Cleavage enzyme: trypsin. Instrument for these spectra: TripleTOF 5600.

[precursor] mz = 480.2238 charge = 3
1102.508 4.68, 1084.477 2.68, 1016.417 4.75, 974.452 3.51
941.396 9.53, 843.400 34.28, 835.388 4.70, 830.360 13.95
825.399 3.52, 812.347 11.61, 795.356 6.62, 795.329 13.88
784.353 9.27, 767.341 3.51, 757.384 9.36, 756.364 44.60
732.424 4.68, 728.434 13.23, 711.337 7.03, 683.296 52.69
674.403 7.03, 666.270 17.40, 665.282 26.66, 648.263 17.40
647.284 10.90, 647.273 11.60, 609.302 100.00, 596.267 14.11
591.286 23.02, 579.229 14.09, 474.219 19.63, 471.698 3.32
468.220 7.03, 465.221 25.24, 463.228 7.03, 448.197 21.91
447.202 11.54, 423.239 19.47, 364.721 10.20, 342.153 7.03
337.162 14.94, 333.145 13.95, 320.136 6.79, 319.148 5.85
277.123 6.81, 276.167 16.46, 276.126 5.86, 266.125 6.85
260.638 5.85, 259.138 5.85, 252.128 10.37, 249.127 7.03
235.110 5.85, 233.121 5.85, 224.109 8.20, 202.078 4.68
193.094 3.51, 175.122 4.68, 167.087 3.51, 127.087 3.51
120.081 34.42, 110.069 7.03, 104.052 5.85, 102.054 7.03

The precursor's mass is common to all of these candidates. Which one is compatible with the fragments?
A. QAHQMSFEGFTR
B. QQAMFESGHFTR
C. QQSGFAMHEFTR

Which one? A, QAHQMSFEGFTR.

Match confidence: secure
Explained peaks: 102.054 is Imm-E | 104.052 is Imm-M | 110.069 is Imm-H | 120.081 is Imm-F | 175.122 is y(1) | 224.109 is b(4)-H2O++ | 235.110 is internal SF | 249.127 is internal FT | 259.138 is y(2)-NH3 | 266.125 is internal HQ | 276.167 is y(2) | 319.148 is b(3)-H2O | 320.136 is b(3)-NH3 | 333.145 is b(6)-H2O++ | 337.162 is b(3) | 342.153 is b(6)++ | 423.239 is y(3) | 447.202 is b(4)-H2O | 448.197 is b(4)-NH3 | 463.228 is y(4)-NH3 | 465.221 is b(4) | 471.698 is b(8)-NH3++ | 474.219 is parent-H2O+++ | 579.229 is b(5)-NH3 | 591.286 is y(5)-H2O | 596.267 is b(5) | 609.302 is y(5) | 647.284 is y(11)-NH3++ | 665.282 is b(6)-H2O | 666.270 is b(6)-NH3 | 683.296 is b(6) | 756.364 is y(6) | 812.347 is b(7)-H2O | 825.399 is y(7)-H2O | 830.360 is b(7) | 843.400 is y(7) | 941.396 is b(8)-H2O | 974.452 is y(8) | 1016.417 is b(9) | 1084.477 is y(9)-H2O | 1102.508 is y(9)